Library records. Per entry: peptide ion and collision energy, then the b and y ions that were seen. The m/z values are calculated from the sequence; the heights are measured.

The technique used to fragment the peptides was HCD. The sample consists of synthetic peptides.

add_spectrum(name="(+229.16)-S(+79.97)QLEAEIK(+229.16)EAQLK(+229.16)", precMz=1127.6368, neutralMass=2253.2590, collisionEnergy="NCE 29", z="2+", Mz=[376.276, 688.456, 929.556, 397.169, 767.354, 489.360, 817.498, 1287.840, 1487.920, 617.418, 1174.756, 967.434, 940.003, 1416.883, 744.464, 638.311, 865.527], h=[999, 579, 480, 400, 400, 370, 350, 350, 350, 320, 300, 250, 230, 180, 170, 150, 150], ann=["y1+", "y4+", "y12++", "b1+", "b4+", "y2+", "y5+", "y7+", "y9+", "y3+", "y6+", "b6+", "b12++", "y8+", "y9++", "b3+", "y11++"])

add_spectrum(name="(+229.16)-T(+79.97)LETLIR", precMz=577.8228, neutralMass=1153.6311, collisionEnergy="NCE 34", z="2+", Mz=[175.119, 502.335, 744.461, 411.184, 631.377, 653.311, 288.203, 867.443, 980.527, 401.287, 754.359, 524.268], h=[999, 539, 440, 290, 170, 170, 100, 90, 90, 70, 60, 30], ann=["y1+", "y4+", "y6+", "b1+", "y5+", "b3+", "y2+", "b5+", "b6+", "y3+", "b4+", "b2+"])

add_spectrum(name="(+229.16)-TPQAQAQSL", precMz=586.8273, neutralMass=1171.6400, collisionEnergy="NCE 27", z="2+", Mz=[755.425, 826.462, 556.329, 219.134, 627.366, 954.521, 331.218, 347.193, 132.102, 418.230, 842.437, 546.288, 1041.553], h=[999, 759, 629, 589, 509, 430, 200, 180, 130, 80, 50, 20, 20], ann=["b5+", "b6+", "b3+", "y2+", "b4+", "b7+", "b1+", "y3+", "y1+", "y4+", "y8+", "y5+", "b8+"])

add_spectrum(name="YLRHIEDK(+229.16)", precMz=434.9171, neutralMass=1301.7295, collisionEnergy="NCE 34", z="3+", Mz=[570.315, 620.345, 491.303, 376.276, 433.256, 513.798, 285.661, 406.724, 435.748, 342.203, 464.238, 683.399, 733.429], h=[999, 789, 589, 509, 310, 310, 230, 170, 170, 110, 70, 70, 70], ann=["b4+", "y3+", "y2+", "y1+", "b3+", "y6++", "b4++", "b6++", "y5++", "b5++", "b7++", "b5+", "y4+"])

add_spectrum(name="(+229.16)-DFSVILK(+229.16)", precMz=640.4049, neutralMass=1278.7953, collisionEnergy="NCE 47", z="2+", Mz=[345.197, 579.298, 376.276, 678.366, 489.360, 492.266, 602.444, 791.450, 701.512, 788.544, 904.534, 935.613], h=[999, 999, 559, 559, 380, 370, 190, 190, 50, 40, 30, 30], ann=["b1+", "b3+", "y1+", "b4+", "y2+", "b2+", "y3+", "b5+", "y4+", "y5+", "b6+", "y6+"])

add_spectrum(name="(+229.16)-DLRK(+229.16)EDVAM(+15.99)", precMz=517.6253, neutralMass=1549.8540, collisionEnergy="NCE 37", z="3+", Mz=[345.197, 608.359, 603.839, 166.053, 657.893, 693.411, 237.090, 458.281, 550.845, 307.695], h=[999, 291, 202, 152, 89, 76, 63, 63, 25, 13], ann=["b1+", "b6++", "y8++", "y1+", "b7++", "b8++", "y2+", "b2+", "b5++", "b3++"])

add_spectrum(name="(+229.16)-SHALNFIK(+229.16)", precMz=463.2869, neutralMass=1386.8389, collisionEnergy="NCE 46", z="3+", Mz=[454.261, 376.276, 227.634, 317.202, 525.298, 489.360, 263.153, 636.428, 638.382, 376.716, 752.425, 319.695, 750.471], h=[999, 609, 599, 420, 400, 220, 160, 60, 40, 30, 30, 20, 20], ann=["b2+", "y1+", "b2++", "b1+", "b3+", "y2+", "b3++", "y3+", "b4+", "b5++", "b5+", "b4++", "y4+"])

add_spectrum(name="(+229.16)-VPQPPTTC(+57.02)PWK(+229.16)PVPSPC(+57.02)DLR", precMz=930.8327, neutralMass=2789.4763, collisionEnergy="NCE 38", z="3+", Mz=[329.239, 288.203, 1040.519, 554.350, 175.119, 844.398, 1119.074, 840.958, 1070.548, 426.291, 660.313, 875.989, 1110.582, 699.392, 1393.714, 943.467, 1397.777, 403.230, 747.345, 920.974, 950.551, 971.497, 974.050, 1022.021, 1231.630, 1680.909, 651.403, 792.432, 924.516], h=[999, 919, 360, 300, 200, 180, 180, 80, 60, 50, 50, 50, 50, 40, 40, 30, 30, 20, 20, 20, 20, 20, 20, 20, 20, 20, 10, 10, 10], ann=["b1+", "y2+", "y9+", "b3+", "y1+", "y7+", "y17++", "y12++", "y16++", "b2+", "y5+", "b11++", "b8+", "y10++", "b10+", "y8+", "y10+", "y3+", "y6+", "y13++", "b7+", "y14++", "b13++", "y15++", "y19++", "y12+", "b4+", "y11++", "b12++"])

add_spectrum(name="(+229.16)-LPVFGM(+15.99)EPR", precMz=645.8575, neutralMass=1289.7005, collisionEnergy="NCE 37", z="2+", Mz=[272.172, 343.254, 948.461, 175.119, 539.375, 743.465, 686.444, 752.340, 1019.543, 401.214, 440.307, 890.501, 605.271, 851.408], h=[999, 960, 392, 196, 196, 176, 118, 78, 78, 59, 39, 39, 20, 20], ann=["y2+", "b1+", "y8+", "y1+", "b3+", "b5+", "b4+", "y6+", "b7+", "y3+", "b2+", "b6+", "y5+", "y7+"])

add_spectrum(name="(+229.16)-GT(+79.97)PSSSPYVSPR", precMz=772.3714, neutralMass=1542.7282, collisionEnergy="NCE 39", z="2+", Mz=[1076.537, 175.119, 287.192, 272.172, 718.388, 468.206, 359.204, 805.420, 892.452, 979.484], h=[999, 190, 190, 170, 160, 150, 90, 50, 50, 50], ann=["y10+", "y1+", "b1+", "y2+", "y6+", "b2+", "y3+", "y7+", "y8+", "y9+"])

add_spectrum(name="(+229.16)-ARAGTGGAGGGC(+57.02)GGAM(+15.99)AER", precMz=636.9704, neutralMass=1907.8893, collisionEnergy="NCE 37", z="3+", Mz=[694.339, 658.820, 175.119, 630.309, 464.762, 707.314, 521.783, 601.799, 375.199, 436.251, 493.272, 400.732, 767.856, 650.293, 229.158, 800.458, 867.896, 304.162, 434.176, 928.516, 372.222, 593.271, 871.495, 1038.409, 981.388, 1042.559, 1387.670], h=[999, 959, 899, 330, 310, 310, 290, 270, 220, 220, 220, 180, 160, 150, 130, 130, 100, 90, 90, 90, 80, 80, 80, 80, 60, 60, 60], ann=["b15++", "b14++", "y1+", "b13++", "b9++", "y7+", "b11++", "b12++", "y3+", "b8++", "b10++", "b7++", "b16++", "y6+", "b2++", "b7+", "b18++", "y2+", "y8++", "b9+", "b6++", "y5+", "b8+", "y11+", "y10+", "b11+", "b15+"])

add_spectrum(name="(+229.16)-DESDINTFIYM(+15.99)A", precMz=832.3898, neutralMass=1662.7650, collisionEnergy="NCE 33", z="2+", Mz=[676.299, 237.090, 1004.473, 1151.542, 789.383, 903.426, 400.154, 1264.626, 474.240, 345.197, 561.272, 513.238], h=[999, 779, 759, 679, 659, 609, 490, 290, 100, 90, 70, 20], ann=["b4+", "y2+", "b7+", "b8+", "b5+", "b6+", "y3+", "b9+", "b2+", "b1+", "b3+", "y4+"])

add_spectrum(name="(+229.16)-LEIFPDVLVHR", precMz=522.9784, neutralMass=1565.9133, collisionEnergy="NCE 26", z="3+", Mz=[418.243, 585.381, 732.449, 835.478, 524.330, 411.246, 944.529, 738.426, 623.399, 472.297, 491.777, 1043.597, 175.119, 262.669, 312.203, 312.178, 206.127, 696.908, 1156.682, 343.254, 982.547], h=[999, 879, 799, 599, 350, 280, 230, 220, 180, 170, 100, 90, 60, 60, 60, 40, 20, 20, 20, 10, 10], ann=["y7++", "b3+", "b4+", "y7+", "y4+", "y3+", "b6+", "y6+", "y5+", "b2+", "y8++", "b7+", "y1+", "y4++", "y5++", "y2+", "y3++", "b10++", "b8+", "b1+", "y8+"])

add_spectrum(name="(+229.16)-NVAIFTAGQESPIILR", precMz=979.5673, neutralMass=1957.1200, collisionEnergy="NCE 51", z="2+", Mz=[344.213, 514.319, 443.282, 175.119, 627.403, 774.471, 288.203, 611.424, 401.287, 698.456, 875.519], h=[999, 549, 500, 270, 250, 80, 50, 40, 30, 30, 30], ann=["b1+", "b3+", "b2+", "y1+", "b4+", "b5+", "y2+", "y5+", "y3+", "y6+", "b6+"])